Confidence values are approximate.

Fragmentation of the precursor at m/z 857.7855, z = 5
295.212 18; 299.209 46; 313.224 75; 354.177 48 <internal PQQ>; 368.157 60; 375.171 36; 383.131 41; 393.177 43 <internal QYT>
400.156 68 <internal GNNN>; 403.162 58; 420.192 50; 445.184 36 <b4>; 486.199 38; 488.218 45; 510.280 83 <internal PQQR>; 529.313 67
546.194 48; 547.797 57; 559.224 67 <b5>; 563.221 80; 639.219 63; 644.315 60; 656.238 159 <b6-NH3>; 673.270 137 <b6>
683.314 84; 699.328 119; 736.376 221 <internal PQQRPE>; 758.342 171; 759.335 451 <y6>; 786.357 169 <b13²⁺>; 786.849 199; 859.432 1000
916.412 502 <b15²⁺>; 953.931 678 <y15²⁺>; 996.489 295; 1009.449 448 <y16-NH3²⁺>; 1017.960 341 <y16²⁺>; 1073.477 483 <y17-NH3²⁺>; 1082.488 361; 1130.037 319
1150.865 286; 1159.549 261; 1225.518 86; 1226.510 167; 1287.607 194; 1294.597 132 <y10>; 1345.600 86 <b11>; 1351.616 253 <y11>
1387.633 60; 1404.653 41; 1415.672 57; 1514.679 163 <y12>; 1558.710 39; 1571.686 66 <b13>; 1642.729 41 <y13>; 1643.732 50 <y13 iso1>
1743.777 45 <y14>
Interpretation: SWGNNNYPQQRPEPYYQQQYTQYGHNQRPPYGYY, strong
Theoretical neutral mass: 4283.8899 Da
Error: +0.3 ppm
Share of listed intensity explained: 51%
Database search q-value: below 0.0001
Protein's organism: Mus musculus
Observed mass: 4283.891 Da
Stretches of unproven order: S1-N4, Y7-R11, P12-E13, P14-Y15, Y16-Q18, H25-R28, P29-Y34

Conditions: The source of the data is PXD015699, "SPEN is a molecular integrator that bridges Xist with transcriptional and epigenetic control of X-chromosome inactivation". The sample analysed here came from Mus musculus. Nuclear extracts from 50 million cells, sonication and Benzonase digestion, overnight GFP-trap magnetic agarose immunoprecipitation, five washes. The peptides result from digestion with trypsin. Instrument: Q Exactive HF-X, HCD.